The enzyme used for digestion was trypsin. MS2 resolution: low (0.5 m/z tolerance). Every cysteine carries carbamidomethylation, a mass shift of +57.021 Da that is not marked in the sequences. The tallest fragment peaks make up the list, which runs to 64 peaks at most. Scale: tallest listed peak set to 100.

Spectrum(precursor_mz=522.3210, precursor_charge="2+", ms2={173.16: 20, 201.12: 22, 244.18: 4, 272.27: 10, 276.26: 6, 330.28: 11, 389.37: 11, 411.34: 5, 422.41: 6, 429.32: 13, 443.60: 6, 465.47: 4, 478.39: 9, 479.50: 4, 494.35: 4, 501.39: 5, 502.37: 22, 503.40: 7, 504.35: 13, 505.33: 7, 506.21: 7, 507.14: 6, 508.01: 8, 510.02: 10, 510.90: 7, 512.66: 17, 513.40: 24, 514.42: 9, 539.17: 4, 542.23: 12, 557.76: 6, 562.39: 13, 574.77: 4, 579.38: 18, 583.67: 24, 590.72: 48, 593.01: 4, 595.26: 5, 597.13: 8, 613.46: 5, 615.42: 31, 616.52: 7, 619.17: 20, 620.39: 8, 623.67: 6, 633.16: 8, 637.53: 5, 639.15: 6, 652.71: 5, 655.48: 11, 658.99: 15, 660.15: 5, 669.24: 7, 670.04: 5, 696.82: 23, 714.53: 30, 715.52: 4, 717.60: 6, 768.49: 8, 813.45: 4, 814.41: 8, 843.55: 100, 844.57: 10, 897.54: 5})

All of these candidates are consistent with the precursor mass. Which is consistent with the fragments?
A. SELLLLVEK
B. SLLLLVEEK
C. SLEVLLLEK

C, that is, SLEVLLLEK. Matched ions (b and y): 9 for A, 9 for B and 15 for C.

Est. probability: 0.99
Identified fragments:
173.16,a2
201.12,b2
276.26,y2
330.28,b3
389.37,y3
411.34,b4-H2O
422.41,y7(2+)
429.32,b4
502.37,y4
503.40,y4 13C
513.40,precursor-H2O(2+)
542.23,b5
615.42,y5
616.52,y5 13C
637.53,b6-H2O
655.48,b6
714.53,y6
715.52,y6 13C
768.49,b7
843.55,y7
844.57,y7 13C
897.54,b8